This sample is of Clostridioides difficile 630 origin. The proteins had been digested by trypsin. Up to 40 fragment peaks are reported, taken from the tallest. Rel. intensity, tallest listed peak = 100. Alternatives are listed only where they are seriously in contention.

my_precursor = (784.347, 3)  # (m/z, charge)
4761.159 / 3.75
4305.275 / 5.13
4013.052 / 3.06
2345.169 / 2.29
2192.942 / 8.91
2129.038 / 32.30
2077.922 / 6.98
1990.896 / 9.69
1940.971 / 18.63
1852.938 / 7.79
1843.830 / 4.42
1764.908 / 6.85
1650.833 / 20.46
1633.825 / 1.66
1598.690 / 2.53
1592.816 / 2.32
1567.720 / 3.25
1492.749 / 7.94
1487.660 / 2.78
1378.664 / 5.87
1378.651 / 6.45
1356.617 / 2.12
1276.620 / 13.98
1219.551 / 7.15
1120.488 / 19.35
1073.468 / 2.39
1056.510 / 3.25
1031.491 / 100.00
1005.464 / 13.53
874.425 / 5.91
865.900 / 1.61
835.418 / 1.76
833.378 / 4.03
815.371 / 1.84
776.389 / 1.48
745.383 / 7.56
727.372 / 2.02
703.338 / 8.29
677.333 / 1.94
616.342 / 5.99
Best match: ASDSFNLEMHVDMEEGNAAGVK (confidence 0.99)
Explained intensity: 27%
Protein match: Phosphate propanoyltransferase (CD630_26830, Q183B8)
Neutral mass: 2350.019 Da
Residues whose order the peaks leave open: A1-S2, N6-E8, G16-K22
Peak labels:
616.342 → y7
727.372 → y8-H2O
745.383 → y8
874.425 → y9
1005.464 → y10
1120.488 → y11
1219.551 → y12
1356.617 → y13
1487.660 → y14
1598.690 → y15-H2O
1843.830 → y17
1990.896 → y18
2077.922 → y19
2192.942 → y20